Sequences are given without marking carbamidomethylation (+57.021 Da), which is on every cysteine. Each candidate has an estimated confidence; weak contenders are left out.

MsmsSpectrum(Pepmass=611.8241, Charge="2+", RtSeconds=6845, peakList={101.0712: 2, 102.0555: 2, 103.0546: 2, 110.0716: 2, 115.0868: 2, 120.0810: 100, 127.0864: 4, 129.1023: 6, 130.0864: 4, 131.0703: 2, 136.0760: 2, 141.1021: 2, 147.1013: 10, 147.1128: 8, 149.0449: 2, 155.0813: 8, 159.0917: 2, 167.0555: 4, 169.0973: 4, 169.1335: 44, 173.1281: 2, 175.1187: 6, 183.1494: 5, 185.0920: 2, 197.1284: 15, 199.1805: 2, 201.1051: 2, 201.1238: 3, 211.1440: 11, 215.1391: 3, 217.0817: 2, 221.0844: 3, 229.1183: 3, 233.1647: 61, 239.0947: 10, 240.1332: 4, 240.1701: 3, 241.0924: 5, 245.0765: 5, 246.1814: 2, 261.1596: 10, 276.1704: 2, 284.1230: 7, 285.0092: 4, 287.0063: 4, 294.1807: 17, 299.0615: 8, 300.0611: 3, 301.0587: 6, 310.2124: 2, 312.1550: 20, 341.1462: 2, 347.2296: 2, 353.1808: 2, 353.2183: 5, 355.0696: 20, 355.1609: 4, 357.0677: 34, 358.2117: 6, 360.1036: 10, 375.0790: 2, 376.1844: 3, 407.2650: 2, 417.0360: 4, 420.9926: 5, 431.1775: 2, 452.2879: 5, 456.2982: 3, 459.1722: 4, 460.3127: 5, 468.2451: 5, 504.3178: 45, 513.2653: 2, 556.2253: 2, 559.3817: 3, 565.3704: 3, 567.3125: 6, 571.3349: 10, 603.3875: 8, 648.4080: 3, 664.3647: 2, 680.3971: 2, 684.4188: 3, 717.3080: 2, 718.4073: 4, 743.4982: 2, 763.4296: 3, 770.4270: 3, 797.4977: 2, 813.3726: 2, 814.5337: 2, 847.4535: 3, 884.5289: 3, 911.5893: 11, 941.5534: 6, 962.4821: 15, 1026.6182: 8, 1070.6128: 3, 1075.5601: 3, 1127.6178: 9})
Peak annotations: 147.1128 y1 | 294.1807 y2 | 407.2650 y3 | 504.3178 y4 | 603.3875 y5 | 718.4073 y6 | 847.4535 y7 | 962.4821 y8 | 1075.5601 y9 | 261.1596 b2 | 376.1844 b3 | 129.1023 y1-H2O | 130.0864 y1-NH3 | 276.1704 y2-H2O | 233.1647 a2 | 310.2124 int(VPL) | 312.1550 int(DVP) | 358.2117 int(PLF) | 360.1036 int(DED) | 459.1722 int(DEDV) | 102.0555 imm. E | 120.0810 imm. F
Hits:
1. FLDEDVPLFK (99%)
PTMs: none; Theoretical neutral mass: 1221.6281 Da; Precursor mass error: +4.5 ppm; Share of listed intensity explained: 46%; Bond coverage: 9 of 9; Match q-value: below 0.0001; Protein: Uncharacterized protein (CHLRE_12g555950v5, A0A2K3D5V4); Organism: Chlamydomonas reinhardtii; Observed mass: 1221.634 Da

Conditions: The sample comes from Chlamydomonas reinhardtii. The digestion used trypsin. Instrument: Q Exactive HF (fragmentation by HCD).